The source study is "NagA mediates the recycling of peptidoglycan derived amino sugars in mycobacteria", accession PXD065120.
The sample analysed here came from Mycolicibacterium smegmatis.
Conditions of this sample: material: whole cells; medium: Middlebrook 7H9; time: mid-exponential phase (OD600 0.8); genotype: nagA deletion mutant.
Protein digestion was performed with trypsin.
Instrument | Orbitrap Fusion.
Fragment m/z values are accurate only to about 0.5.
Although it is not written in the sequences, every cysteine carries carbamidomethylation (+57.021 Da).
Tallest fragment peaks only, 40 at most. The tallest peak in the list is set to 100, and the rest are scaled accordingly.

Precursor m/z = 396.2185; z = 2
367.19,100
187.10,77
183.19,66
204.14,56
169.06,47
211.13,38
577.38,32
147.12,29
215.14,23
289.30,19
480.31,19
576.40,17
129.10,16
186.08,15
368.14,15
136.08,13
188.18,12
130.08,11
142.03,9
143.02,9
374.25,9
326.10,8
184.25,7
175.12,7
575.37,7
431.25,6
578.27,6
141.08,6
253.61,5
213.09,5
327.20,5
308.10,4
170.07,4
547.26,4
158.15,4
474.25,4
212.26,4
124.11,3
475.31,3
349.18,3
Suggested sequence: VDPIYGK
Posterior probability: 99%
Precursor mass error: -0.1 ppm
Explained intensity: 58%
Protein's organism: Mycolicibacterium smegmatis
Residues the ladder does not order: V1-D2
Peak annotations:
147.12 y_1
204.14 y_2
367.19 y_3
480.31 y_4
577.38 y_5
289.30 y_5++
215.14 b_2
129.10 y_1-H2O
186.08 y_2-H2O
349.18 y_3-H2O
187.10 a_2
136.08 imm Y
368.14 y_3 M+1
578.27 y_5 M+1